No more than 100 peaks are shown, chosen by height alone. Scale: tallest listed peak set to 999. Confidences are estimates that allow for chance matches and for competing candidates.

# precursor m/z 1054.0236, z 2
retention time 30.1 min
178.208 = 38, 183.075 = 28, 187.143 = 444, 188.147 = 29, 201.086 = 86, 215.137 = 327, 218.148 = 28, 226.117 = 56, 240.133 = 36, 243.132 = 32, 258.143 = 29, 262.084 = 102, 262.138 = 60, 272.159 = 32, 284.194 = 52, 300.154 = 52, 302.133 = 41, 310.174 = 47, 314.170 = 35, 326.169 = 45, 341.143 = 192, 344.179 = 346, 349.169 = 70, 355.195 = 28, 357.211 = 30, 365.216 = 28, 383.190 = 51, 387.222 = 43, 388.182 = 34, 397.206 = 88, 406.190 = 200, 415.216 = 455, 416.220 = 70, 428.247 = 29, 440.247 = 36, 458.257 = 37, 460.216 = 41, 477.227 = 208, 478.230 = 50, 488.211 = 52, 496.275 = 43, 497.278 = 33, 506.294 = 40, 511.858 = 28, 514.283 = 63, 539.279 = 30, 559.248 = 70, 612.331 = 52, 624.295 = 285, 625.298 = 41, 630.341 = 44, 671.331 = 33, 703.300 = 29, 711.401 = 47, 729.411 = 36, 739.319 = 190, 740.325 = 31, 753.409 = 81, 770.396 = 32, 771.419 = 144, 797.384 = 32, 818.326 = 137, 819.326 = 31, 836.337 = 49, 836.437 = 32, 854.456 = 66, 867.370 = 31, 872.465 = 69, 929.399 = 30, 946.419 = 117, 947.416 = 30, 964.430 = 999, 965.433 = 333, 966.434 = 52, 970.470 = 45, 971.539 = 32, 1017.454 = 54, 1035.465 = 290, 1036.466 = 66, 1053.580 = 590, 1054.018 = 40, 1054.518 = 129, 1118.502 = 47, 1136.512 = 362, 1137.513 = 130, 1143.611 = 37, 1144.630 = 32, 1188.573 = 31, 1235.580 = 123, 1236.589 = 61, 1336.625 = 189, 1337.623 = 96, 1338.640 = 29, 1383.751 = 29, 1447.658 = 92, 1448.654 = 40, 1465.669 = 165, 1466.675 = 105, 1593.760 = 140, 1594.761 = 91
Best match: TIEAVKETVTAPQDFAGSDK
Estimated confidence: firm, 99%
Molecular formula: C91H147N23O34; Monoisotopic mass: 2106.0481 Da; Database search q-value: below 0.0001; From protein: Dihydrolipoamide acetyltransferase component of pyruvate dehydrogenase complex (Fjoh_4988, A5F9X8); Residues: 105-124; Precursor neutral mass: 2106.033 Da
What each peak is: EA-18 internal = 183.075 | a(2) = 187.143 | a(2) isotope = 188.147 | EA internal = 201.086 | b(2) = 215.137 | PQ internal = 226.117 | KE-18 internal = 240.133 | IE internal = 243.132 | KE internal = 258.143 | y(2) = 262.138 | VTA internal = 272.159 | EAV internal = 300.154 | IEA internal = 314.170 | b(3)-18 = 326.169 | PQD internal = 341.143 | b(3) = 344.179 | y(3) = 349.169 | VKE internal = 357.211 | a(4) = 387.222 | y(4)-18 = 388.182 | b(4)-18 = 397.206 | y(4) = 406.190 | b(4) = 415.216 | b(4) isotope = 416.220 | EAVK internal = 428.247 | VKET internal = 458.257 | y(5) = 477.227 | y(5) isotope = 478.230 | PQDF internal = 488.211 | b(5)-18 = 496.275 | b(5) = 514.283 | PQDFA internal = 559.248 | b(12)-17^2+ = 612.331 | y(6) = 624.295 | y(6) isotope = 625.298 | y(7) = 739.319 | y(7) isotope = 740.325 | b(7)-18 = 753.409 | b(7) = 771.419 | y(15)^2+ = 797.384 | b(8)-18 = 854.456 | y(8) = 867.370 | b(8) = 872.465 | y(9)-18 = 946.419 | y(9)-18 isotope = 947.416 | y(9) = 964.430 | y(9) isotope = 965.433 | y(9) 2nd isotope = 966.434 | b(9) = 971.539 | y(10)-18 = 1017.454 | y(10) = 1035.465 | y(10) isotope = 1036.466 | p^2+ = 1054.018 | y(11)-18 = 1118.502 | y(11) = 1136.512 | y(11) isotope = 1137.513 | b(11) = 1143.611 | y(12) = 1235.580 | y(12) isotope = 1236.589 | y(13) = 1336.625 | y(13) isotope = 1337.623 | y(14)-18 = 1447.658 | y(14)-18 isotope = 1448.654 | y(14) = 1465.669 | y(14) isotope = 1466.675 | y(15) = 1593.760 | y(15) isotope = 1594.761

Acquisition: Species of origin: Flavobacterium johnsoniae UW101. Experimental condition: strain: UW101; material: soluble fraction; extract: SDS-PAGE gel bands, trypsin digest. Digest: trypsin. Instrument of acquisition: Orbitrap Fusion Lumos.